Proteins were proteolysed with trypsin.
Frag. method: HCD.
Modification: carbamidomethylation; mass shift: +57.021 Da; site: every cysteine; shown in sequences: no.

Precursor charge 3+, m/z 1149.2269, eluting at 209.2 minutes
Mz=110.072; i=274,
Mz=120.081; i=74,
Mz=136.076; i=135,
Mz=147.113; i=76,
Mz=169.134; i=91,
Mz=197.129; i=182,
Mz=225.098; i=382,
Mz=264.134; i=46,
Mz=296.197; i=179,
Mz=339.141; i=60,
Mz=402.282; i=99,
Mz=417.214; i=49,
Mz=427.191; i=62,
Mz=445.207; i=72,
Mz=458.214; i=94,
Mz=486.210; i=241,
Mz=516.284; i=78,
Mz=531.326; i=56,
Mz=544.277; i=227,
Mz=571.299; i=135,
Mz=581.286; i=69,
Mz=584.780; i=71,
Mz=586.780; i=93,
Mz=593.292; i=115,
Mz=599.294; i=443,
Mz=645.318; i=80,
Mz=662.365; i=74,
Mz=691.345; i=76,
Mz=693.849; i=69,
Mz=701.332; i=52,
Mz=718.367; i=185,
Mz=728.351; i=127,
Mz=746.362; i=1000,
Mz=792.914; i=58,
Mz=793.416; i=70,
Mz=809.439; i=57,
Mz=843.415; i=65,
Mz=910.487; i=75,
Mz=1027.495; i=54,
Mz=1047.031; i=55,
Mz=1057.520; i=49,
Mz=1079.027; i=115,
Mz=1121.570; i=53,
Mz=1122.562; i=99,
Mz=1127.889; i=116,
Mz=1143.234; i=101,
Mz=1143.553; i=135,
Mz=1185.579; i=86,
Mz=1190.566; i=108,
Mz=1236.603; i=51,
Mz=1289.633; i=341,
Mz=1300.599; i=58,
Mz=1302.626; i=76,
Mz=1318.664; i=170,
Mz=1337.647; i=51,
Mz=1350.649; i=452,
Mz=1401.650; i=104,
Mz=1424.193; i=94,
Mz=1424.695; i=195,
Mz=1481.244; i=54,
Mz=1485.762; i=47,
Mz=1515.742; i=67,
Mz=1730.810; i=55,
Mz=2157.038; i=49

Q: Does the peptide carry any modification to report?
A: Yes (oxidation on M23).

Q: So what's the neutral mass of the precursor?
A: 3444.659 Da = 3 × (m/z − 1.00728).

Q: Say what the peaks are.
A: y1 +K = 147.11, y3 +RV = 402.28, y4 +E = 531.33, y5 +M = 662.37, y6 +F = 809.44, y7 +T = 910.49, y8 +M(ox) = 1057.52, y9 +Q = 1185.58, y9 2+ = 593.29, y10 +D = 1300.60, y11 +T = 1401.65, y11 2+ = 701.33, y14 +SEL = 1730.81, y18 = 2157.04, y18 2+ = 1079.03, y23 2+ = 1350.65, y24 2+ +F = 1424.19, b2 +HS = 225.10, b4 +GG = 339.14, b5 +F = 486.21, b6 +I = 599.29, b7 +F = 746.36, b8 +P = 843.42, b10 +PS = 1027.50, b11 +Y = 1190.57, b12 +V = 1289.63, b12 2+ = 645.32, b13 2+ +P = 693.85, b14 +V = 1485.76, b15 2+ +V = 792.91, y9-CH4SO = 1121.57, y9-NH3 2+ = 584.78, y10-CH4SO = 1236.60, y11-CH4SO = 1337.65, y18-CH4SO 2+ = 1047.03, y23-CH4SO 2+ = 1318.66, b6-H2O = 581.29, b7-H2O = 728.35, b11-H2O 2+ = 586.78, a5 = 458.21, a6 = 571.30, a7 = 718.37, precursor-CH4SO 3+ = 1127.89, precursor-NH3 3+ = 1143.55, int. VP-CO = 169.13, int. VP = 197.13, int. VPV = 296.20, int. VVMS = 417.21, int. PPSY = 445.21, int. PPSYV = 544.28, imm. H = 110.07, imm. F = 120.08, imm. Y = 136.08, b15 2+ 13C = 793.42, y24 2+ 13C = 1424.70

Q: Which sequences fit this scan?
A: HSGGFIFPPSYVPVVMSELTDQM(ox)TFMERVK, probability 99%